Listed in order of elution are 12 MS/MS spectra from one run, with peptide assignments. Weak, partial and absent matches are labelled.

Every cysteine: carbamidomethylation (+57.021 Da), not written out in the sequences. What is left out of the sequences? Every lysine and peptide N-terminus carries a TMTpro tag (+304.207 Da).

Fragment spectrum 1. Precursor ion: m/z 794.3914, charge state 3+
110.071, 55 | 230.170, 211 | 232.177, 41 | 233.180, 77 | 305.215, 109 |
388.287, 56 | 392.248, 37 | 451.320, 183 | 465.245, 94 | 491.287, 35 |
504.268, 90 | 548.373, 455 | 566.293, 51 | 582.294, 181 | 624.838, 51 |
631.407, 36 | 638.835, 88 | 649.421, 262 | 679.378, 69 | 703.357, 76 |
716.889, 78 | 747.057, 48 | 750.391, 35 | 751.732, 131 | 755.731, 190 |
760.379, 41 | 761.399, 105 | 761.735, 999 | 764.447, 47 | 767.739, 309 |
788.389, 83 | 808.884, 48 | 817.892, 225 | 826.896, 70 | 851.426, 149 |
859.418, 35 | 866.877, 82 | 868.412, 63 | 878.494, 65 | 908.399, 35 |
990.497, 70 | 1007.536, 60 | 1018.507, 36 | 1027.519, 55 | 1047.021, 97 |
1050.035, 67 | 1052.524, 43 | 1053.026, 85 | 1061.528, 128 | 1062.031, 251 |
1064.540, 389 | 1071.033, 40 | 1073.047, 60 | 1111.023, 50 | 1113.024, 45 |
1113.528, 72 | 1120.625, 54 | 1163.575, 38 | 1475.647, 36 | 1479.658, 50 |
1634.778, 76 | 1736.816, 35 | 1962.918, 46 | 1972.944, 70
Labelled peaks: y1 451.320, y2 548.373, y3 649.421, y4 764.447, y5 878.494, y7 1120.625, b1 465.245, b2 566.293, b3 679.378, b5 851.426, b6 1007.536, b6++ 504.268, b12++ 866.877, y3-H2O 631.407, y10-H3PO4++ 716.889, b6-NH3 990.497, b8-H3PO4 1163.575, b8-H3PO4++ 582.294, b9-H3PO4++ 638.835, b10-H3PO4++ 703.357, b11-H3PO4++ 760.379, b12-H3PO4 1634.778, b12-H3PO4++ 817.892, b13-H3PO4++ 868.412, b13-H2O++ 908.399, precursor-H3PO4+++ 761.735, precursor-H2O+++ 788.389, tag ion 305.215
Possible peptides:
1. CTLGDRSS(+79.97)LENDTPK, probability 55%
2. CTLGDRS(+79.97)SLENDTPK, probability 45%
These differ only in where the modification sits.
From protein: Raftlin (Rftn1, Q6A0D4) | Precursor neutral mass: 2380.152 Da

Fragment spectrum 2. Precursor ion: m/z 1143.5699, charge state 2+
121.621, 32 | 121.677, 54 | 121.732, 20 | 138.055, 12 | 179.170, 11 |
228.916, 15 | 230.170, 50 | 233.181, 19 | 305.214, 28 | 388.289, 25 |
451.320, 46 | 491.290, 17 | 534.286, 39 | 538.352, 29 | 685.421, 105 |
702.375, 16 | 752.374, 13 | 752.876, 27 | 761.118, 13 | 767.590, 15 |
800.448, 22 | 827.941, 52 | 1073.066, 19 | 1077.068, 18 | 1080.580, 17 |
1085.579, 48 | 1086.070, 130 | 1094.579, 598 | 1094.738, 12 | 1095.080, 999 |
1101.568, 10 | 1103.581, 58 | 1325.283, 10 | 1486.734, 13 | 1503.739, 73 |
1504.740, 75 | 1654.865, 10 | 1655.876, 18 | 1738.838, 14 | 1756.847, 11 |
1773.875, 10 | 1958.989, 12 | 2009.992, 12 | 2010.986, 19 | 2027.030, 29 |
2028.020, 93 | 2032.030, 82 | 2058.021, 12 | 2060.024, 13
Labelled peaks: y1 451.320, y2 538.352, y3 685.421, y4 800.448, b2 534.286, y12-H3PO4 1654.865, y12-H3PO4++ 827.941, b4-H3PO4 702.375, b7-H3PO4 1101.568, b11-H3PO4 1503.739, b11-H3PO4++ 752.374, precursor-H3PO4++ 1094.579, tag ion 305.214, precursor-H3PO4++ 13C 1095.080, b11-H3PO4 13C 1504.740, y12-H3PO4 13C 1655.876
Possible peptides:
1. NDVS(+79.97)RENSTVDFSK, probability 90%
2. NDVSRENS(+79.97)TVDFSK, probability 5%
These differ only in where the modification sits.
Mods: phosphorylation on S4 | Monoisotopic mass: 2285.1186 Da | From protein: Sodium-driven chloride bicarbonate exchanger (Slc4a10, Q5DTL9) | Precursor neutral mass: 2285.125 Da

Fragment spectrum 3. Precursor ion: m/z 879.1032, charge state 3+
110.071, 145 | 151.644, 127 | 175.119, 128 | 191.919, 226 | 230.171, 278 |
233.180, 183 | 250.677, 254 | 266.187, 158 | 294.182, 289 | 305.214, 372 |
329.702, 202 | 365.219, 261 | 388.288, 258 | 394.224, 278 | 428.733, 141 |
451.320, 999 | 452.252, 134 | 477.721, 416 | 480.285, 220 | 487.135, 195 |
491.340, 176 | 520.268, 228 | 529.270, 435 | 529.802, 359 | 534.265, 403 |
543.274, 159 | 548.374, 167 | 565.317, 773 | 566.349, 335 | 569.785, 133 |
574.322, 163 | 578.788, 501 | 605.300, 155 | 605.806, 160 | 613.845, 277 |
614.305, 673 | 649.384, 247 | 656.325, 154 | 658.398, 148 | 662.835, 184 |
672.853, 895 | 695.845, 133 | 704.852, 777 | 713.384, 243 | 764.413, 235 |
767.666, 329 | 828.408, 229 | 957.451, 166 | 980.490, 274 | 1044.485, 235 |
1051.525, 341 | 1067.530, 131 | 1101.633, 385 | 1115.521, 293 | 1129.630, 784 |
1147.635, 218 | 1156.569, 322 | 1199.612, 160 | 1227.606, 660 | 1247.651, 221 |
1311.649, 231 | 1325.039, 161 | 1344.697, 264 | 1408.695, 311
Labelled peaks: y1 451.320, y2 566.349, y3 713.384, y4 828.408, y5 957.451, y6 1044.485, y7 1115.521, y9 1311.649, y9++ 656.325, y10 1408.695, y10++ 704.852, b6++ 543.274, b7 1156.569, b7++ 578.788, b8 1227.606, b8++ 614.305, b9++ 662.835, y3-CH4SO 649.384, y4-CH4SO 764.413, y6-CH4SO 980.490, y7-CH4SO 1051.525, y9-CH4SO 1247.651, y10-CH4SO 1344.697, y10-CH4SO++ 672.853, y10-H2O++ 695.845, b3-H3PO4 658.398, b3-H3PO4++ 329.702, b4-H3PO4++ 394.224, b5-H2O++ 477.721, b6-H2O 1067.530, b6-H2O++ 534.265, b7-H3PO4++ 529.802, b7-H2O++ 569.785, b8-H3PO4 1129.630, b8-H3PO4++ 565.317, b8-H2O++ 605.300, b9-H3PO4++ 613.845, a8 1199.612, PPV internal 294.182, APPV internal 365.219, PPVAS internal 452.252, tag ion 305.214, b8-H2O++ 13C 605.806
Possible peptides:
1. RQS(+79.97)ESIAAPPVASEDM(+15.99)DK, probability 98%
Mods: phosphorylation on S3 and oxidation on M16 | Monoisotopic mass: 2634.2857 Da | From protein: DmX-like protein 2 (Dmxl2, Q8BPN8) | Precursor neutral mass: 2634.288 Da

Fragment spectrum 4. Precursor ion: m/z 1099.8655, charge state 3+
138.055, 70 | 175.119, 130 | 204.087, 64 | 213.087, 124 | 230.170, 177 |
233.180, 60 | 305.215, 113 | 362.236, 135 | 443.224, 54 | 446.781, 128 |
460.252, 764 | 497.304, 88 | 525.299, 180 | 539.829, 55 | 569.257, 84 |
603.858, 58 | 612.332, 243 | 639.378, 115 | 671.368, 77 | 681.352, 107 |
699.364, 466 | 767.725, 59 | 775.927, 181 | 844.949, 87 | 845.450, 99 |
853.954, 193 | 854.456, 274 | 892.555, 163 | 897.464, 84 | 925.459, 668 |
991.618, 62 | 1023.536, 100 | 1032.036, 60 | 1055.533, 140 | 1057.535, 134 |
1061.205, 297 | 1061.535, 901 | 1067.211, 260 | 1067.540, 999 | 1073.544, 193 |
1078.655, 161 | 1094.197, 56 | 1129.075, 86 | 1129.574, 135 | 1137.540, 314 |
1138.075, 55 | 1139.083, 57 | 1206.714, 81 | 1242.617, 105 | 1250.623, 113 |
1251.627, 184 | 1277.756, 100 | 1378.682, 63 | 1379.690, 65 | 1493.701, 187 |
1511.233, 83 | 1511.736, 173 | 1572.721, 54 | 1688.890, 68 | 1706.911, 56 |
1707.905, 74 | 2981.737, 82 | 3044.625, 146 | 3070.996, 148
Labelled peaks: y1 175.119, y4 460.252, y5 892.555, y5++ 446.781, y6 991.618, y7 1078.655, y7++ 539.829, y8 1206.714, y8++ 603.858, y9 1277.756, y9++ 639.378, y12++ 775.927, b1 362.236, b2 525.299, b3 612.332, b4 699.364, b6 925.459, b8 1137.540, b9 1250.623, b10 1378.682, b11 1493.701, y4-NH3 443.224, y14-H3PO4 1706.911, y14-H3PO4++ 853.954, y17-H3PO4++ 1032.036, y19-H3PO4++ 1138.075, b4-H2O 681.352, a2 497.304, a4 671.368, a6 897.464, precursor-H3PO4+++ 1067.211, precursor-NH3+++ 1094.197, PD internal 213.087, PDIQD internal 569.257, tag ion 305.215, y14-H3PO4++ 13C 854.456, b10 13C 1379.690, y14-H3PO4 13C 1707.905
Possible peptides:
1. GYSSPEPDIQDSS(+79.97)GSEAQSVKPSTR, probability 65%
2. GYSSPEPDIQDS(+79.97)SGSEAQSVKPSTR, probability 25%
3. GYSSPEPDIQDSSGS(+79.97)EAQSVKPSTR, probability 5%
These differ only in where the modification sits.
From protein: Oxysterol-binding protein-related protein 8 (Osbpl8, B9EJ86) | Precursor neutral mass: 3296.575 Da

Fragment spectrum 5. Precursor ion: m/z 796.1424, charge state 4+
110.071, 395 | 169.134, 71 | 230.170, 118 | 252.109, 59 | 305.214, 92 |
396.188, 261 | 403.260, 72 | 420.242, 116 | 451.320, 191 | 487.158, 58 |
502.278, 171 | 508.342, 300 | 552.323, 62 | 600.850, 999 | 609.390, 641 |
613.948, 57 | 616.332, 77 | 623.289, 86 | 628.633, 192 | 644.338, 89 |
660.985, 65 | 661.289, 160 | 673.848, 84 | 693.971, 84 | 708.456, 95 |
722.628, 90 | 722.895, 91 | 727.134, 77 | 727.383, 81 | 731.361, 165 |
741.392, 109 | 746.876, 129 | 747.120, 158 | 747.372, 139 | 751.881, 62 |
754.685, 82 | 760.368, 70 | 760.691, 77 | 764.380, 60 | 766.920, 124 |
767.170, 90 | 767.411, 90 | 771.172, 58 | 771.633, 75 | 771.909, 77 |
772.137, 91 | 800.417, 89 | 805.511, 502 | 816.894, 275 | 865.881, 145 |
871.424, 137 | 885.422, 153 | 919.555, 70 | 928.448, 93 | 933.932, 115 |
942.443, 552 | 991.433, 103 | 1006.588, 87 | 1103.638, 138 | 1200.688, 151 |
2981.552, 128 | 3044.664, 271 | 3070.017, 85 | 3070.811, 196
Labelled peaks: y1 451.320, y2 508.342, y3 609.390, y4 708.456, y5 805.511, y5++ 403.260, y6 919.555, y7 1006.588, y8 1103.638, y8++ 552.323, y9 1200.688, y9++ 600.850, b1 420.242, b13++ 865.881, b15++ 991.433, b15+++ 661.289, b7-H3PO4++ 502.278, b9-H3PO4++ 616.332, b10-H3PO4++ 673.848, b11-H3PO4++ 731.361, b13-H3PO4++ 816.894, b14-H3PO4++ 885.422, b15-H3PO4++ 942.443, NH internal 252.109, NPPS internal 396.188, imm(H) 110.071, tag ion 305.214
Possible peptides:
1. DGS(+79.97)TRLSLDDDGNHNPPSNPVTGK, probability 40%
2. DGSTRLS(+79.97)LDDDGNHNPPSNPVTGK, probability 35%
3. DGST(+79.97)RLSLDDDGNHNPPSNPVTGK, probability 20%
These differ only in where the modification sits.
From protein: Bridge-like lipid transfer protein family member 3B (Bltp3b, A2RSJ4) | Precursor neutral mass: 3180.540 Da

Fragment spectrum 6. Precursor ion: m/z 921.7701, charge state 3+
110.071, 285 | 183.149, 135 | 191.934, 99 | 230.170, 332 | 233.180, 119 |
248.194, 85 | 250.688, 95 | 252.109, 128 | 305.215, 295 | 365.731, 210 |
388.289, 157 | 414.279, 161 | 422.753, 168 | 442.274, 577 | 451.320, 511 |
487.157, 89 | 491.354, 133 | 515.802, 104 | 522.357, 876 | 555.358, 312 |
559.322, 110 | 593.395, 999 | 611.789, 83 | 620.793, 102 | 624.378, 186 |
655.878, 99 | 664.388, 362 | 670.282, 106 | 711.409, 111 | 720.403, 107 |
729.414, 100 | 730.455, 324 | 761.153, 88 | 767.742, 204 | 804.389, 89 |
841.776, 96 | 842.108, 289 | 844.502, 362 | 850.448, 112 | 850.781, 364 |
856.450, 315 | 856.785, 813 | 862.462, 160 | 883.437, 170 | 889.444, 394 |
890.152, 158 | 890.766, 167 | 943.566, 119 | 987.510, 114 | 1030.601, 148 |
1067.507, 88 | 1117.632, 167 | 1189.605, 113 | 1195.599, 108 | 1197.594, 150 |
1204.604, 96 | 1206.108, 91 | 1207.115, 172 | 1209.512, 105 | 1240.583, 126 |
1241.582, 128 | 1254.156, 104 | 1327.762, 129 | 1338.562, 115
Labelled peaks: y1 451.320, y2 522.357, y3 593.395, y4 730.455, y4++ 365.731, y5 844.502, y5++ 422.753, y6 943.566, y7 1030.601, y7++ 515.802, y8 1117.632, y8++ 559.322, y10 1327.762, y10++ 664.388, b1 442.274, b2 555.358, y10-NH3++ 655.878, b3-H2O 624.378, b4-H2O 711.409, b8-H3PO4 1209.512, b9-H3PO4 1338.562, a1 414.279, NH internal 252.109, imm(H) 110.071, tag ion 305.215
Possible peptides:
1. HLSST(+79.97)S(+79.97)DDEPLSSVNHAAK, probability 35%
2. HLS(+79.97)STS(+79.97)DDEPLSSVNHAAK, probability 25%
3. HLSS(+79.97)TS(+79.97)DDEPLSSVNHAAK, probability 20%
4. HLS(+79.97)ST(+79.97)SDDEPLSSVNHAAK, probability 10%
These differ only in where the modification sits.
From protein: Cap-specific mRNA (nucleoside-2'-O-)-methyltransferase 1 (Cmtr1, Q9DBC3) | Precursor neutral mass: 2762.288 Da

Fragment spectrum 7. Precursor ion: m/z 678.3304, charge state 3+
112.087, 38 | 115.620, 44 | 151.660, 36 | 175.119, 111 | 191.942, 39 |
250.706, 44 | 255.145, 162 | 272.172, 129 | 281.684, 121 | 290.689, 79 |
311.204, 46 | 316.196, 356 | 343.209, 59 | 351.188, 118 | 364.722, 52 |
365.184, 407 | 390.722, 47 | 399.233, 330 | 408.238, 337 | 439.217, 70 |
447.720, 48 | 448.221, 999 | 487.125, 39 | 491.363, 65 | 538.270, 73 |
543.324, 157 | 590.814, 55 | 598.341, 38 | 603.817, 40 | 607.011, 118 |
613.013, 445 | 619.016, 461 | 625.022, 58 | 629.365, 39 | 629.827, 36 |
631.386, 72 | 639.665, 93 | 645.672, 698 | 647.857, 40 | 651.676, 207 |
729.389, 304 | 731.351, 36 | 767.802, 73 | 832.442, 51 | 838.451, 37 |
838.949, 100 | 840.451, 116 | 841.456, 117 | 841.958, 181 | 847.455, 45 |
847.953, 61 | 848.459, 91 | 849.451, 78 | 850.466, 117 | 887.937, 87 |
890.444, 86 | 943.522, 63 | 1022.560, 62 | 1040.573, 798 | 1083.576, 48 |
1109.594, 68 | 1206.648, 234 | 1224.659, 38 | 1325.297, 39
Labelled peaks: y1 175.119, y2 272.172, y3 343.209, y5 543.324, y7 729.389, y9 943.522, y10 1040.573, b2++ 281.684, b3++ 365.184, y2-NH3 255.145, y10-H2O 1022.560, y11-H3PO4 1109.594, y12-H3PO4 1206.648, b3-H3PO4 631.386, b3-H3PO4++ 316.196, b4-H3PO4++ 364.722, b5-H3PO4++ 448.221, b8-H3PO4++ 603.817, precursor-H3PO4+++ 645.672, imm(R-NH3) 112.087
Possible peptides:
1. TRS(+79.97)PS(+79.97)PTLGESLAPR, probability 99%
Mods: phosphorylation on S3 and phosphorylation on S5 | Monoisotopic mass: 2031.9716 Da | From protein: Pleckstrin homology-like domain family B member 1 (Phldb1, Q6PDH0) | Precursor neutral mass: 2031.969 Da

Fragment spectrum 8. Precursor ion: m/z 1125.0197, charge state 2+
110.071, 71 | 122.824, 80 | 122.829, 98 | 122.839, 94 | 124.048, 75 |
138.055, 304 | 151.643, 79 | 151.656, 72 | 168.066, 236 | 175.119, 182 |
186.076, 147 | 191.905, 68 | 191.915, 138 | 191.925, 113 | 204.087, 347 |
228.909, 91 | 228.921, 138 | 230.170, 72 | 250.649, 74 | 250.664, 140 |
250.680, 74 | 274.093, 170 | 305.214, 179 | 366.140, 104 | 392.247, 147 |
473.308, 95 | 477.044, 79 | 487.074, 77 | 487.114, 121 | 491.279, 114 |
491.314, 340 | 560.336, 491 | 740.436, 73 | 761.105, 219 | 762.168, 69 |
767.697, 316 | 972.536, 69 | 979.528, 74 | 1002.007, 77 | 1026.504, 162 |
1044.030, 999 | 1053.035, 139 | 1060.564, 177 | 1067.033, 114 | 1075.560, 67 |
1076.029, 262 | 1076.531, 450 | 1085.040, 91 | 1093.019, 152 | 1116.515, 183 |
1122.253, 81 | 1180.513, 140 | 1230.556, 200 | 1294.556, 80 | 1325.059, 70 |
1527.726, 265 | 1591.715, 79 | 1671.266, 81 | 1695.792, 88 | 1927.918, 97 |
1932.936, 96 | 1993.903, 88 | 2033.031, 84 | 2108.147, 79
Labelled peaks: y1 175.119, y10 1180.513, y11 1294.556, y14 1591.715, b1 392.247, b2 491.314, y11-CH4SO 1230.556, y14-CH4SO 1527.726, b2-H2O 473.308, b3-H3PO4 560.336, precursor-H3PO4++ 1076.029, precursor-CH4SO++ 1093.019, precursor-NH3++ 1116.515, tag ion 305.214, precursor-H3PO4++ 13C 1076.531
Possible peptides:
1. SVS(+79.97)PTVNPMSTAM(+15.99)QNER, probability 55%
2. SVS(+79.97)PTVNPM(+15.99)STAMQNER, probability 35%
These differ only in where the modification sits.
From protein: Bone morphogenetic protein receptor type-2 (Bmpr2, O35607) | Precursor neutral mass: 2248.025 Da

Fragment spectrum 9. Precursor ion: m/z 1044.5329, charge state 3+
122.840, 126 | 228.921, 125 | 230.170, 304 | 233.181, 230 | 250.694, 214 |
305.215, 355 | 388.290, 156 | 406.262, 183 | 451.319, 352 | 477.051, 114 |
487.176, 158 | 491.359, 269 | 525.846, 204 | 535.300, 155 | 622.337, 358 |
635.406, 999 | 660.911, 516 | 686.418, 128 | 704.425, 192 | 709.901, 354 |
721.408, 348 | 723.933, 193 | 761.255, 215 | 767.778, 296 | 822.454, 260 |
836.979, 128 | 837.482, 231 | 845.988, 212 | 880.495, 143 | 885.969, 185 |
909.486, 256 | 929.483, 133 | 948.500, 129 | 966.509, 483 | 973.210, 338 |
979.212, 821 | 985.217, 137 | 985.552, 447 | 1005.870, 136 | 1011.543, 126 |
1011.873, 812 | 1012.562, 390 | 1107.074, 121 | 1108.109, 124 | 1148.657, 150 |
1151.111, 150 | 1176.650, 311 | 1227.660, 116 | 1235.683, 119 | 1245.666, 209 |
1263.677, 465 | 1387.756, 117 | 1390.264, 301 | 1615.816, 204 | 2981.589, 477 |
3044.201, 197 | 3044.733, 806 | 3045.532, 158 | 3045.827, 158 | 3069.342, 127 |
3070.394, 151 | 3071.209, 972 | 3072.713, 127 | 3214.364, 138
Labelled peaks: y1 451.319, y3 635.406, y7++ 709.901, b1 406.262, b2 535.300, b3 622.337, b4 721.408, b5 822.454, b6 909.486, b7 966.509, b9 1176.650, b10 1263.677, y4-H3PO4 704.425, y7-H3PO4++ 660.911, y11-H3PO4++ 885.969, y12-H3PO4++ 929.483, b7-H2O 948.500, b10-H2O 1245.666, b14-H3PO4 1615.816, a9 1148.657, a10 1235.683, precursor-H3PO4+++ 1011.873, tag ion 305.215
Possible peptides:
1. TESVTSGPLSPEGS(+79.97)PSKS(+79.97)PSK, probability 90%
2. TESVTSGPLSPEGS(+79.97)PS(+79.97)KSPSK, probability 5%
These differ only in where the modification sits.
Mods: phosphorylation on S14 and phosphorylation on S18 | Monoisotopic mass: 3130.5658 Da | From protein: Beta-adducin (Add2, Q9QYB8) | Precursor neutral mass: 3130.577 Da

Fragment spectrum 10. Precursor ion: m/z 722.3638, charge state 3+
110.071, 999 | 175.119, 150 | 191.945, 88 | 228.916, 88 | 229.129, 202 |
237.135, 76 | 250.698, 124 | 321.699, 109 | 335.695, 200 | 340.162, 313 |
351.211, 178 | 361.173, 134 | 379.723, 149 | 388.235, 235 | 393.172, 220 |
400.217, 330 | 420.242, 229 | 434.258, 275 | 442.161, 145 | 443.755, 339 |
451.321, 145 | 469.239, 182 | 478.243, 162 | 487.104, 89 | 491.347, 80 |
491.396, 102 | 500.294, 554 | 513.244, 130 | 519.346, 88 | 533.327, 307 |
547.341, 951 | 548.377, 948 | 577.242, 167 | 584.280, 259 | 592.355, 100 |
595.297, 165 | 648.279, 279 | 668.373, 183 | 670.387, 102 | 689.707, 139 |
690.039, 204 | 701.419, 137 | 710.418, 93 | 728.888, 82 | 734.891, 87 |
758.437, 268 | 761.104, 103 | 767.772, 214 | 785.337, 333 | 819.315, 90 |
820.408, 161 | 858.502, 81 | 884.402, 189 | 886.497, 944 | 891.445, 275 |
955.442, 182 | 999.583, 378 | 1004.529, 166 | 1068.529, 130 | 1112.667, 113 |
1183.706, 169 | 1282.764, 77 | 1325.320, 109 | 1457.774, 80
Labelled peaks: y1 175.119, y7++ 442.161, b1 434.258, b2 547.341, b4 701.419, b5 758.437, b6 886.497, b7 999.583, b8 1112.667, b9 1183.706, b10 1282.764, b11++ 710.418, y5-H3PO4 577.242, y6-H3PO4 648.279, y7-H3PO4 785.337, y7-CH4SO 819.315, y7-H3PO4++ 393.172, y8-H3PO4 884.402, y9-H3PO4 955.442, y10-H3PO4 1068.529, a2 519.346, a6 858.502, precursor-H3PO4+++ 689.707, VH internal 237.135, PGGQ internal 340.162, imm(H) 110.071, precursor-H3PO4+++ 13C 690.039
Possible peptides:
1. ELPGGQLLAVHAGS(+79.97)M(+15.99)ER, probability 99%
Mods: phosphorylation on S14 and oxidation on M15 | Monoisotopic mass: 2164.0672 Da | From protein: CDK2-associated and cullin domain-containing protein 1 (Cacul1, Q8R0X2) | Precursor neutral mass: 2164.070 Da

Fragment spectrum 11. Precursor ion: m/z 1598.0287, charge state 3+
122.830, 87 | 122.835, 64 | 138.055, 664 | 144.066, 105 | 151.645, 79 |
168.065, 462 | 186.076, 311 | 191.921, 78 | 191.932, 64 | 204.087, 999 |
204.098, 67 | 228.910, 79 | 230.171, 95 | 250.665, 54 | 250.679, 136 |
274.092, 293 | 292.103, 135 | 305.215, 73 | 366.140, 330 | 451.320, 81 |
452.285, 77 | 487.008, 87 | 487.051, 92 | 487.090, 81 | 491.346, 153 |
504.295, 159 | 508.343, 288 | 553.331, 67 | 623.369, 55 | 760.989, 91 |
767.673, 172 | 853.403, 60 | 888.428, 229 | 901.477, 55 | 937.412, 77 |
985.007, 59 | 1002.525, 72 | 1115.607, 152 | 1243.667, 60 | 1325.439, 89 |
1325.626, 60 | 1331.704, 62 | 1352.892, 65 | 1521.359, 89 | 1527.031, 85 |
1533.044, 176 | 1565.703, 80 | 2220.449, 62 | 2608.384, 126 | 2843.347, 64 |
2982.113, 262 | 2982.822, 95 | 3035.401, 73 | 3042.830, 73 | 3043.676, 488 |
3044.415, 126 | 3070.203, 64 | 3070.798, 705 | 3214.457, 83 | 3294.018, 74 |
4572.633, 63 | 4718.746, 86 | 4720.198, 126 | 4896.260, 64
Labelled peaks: y1 451.320, y2 508.343, y3 623.369, y6++ 504.295, b1 452.285, b2 553.331, b5 901.477, b6 1002.525, b7 1115.607, b8 1243.667, y14-H3PO4++ 937.412, tag ion 305.215
Possible peptides:
1. FTGYQTIQQQSSSETEGEGGNTADAS(+79.97)S(+79.97)EEEGDRVEDGK, probability 50%
Precursor neutral mass: 4791.064 Da

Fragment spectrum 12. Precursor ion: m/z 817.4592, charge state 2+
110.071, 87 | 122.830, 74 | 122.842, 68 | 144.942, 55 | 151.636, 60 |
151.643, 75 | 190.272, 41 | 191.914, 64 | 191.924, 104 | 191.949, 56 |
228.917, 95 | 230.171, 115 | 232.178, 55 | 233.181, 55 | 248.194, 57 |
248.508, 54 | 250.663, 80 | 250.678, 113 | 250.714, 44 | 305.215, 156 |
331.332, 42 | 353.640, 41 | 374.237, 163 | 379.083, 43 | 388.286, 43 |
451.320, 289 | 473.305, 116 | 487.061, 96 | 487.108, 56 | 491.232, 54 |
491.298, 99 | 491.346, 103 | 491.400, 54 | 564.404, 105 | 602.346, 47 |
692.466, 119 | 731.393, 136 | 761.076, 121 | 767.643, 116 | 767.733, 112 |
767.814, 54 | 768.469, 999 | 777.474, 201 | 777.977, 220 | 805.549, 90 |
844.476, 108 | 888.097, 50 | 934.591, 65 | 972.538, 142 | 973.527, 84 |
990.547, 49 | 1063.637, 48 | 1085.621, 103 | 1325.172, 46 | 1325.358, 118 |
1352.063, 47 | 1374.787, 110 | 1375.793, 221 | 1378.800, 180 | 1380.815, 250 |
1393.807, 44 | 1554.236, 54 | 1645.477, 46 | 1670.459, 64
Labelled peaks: y1 451.320, y2 564.404, y3 692.466, y4 805.549, y5 934.591, y6 1063.637, b2-H3PO4 473.305, b3-H3PO4 602.346, b4-H3PO4 731.393, b5-H3PO4 844.476, b6-H3PO4 972.538, b7-H3PO4 1085.621, precursor-H3PO4++ 768.469, tag ion 305.215
Possible peptides:
1. S(+79.97)VEELQLK, probability 99%
Mods: phosphorylation on S1 | Monoisotopic mass: 1632.8985 Da | From protein: CAP-Gly domain-containing linker protein 1 (Clip1, Q922J3) | Precursor neutral mass: 1632.904 Da

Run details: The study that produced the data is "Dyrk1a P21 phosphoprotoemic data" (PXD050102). The sample originates from Mus musculus. The study characterises knock-in mice carrying a human autism-linked Dyrk1a frameshift mutation (I48K) and tests whether early chronic lithium treatment rescues their phenotypes. Whole-brain phospho-proteomes were compared between wild-type and mutant mice, vehicle- or lithium-treated, at postnatal day 21. Only two fraction runs are deposited, so each run likely holds several conditions. Sample details: material: whole brain; time: postnatal day 21; extract: phosphopeptide immunoaffinity enrichment. The protease used was trypsin. Precursors were fragmented using HCD; instrument: Orbitrap Fusion.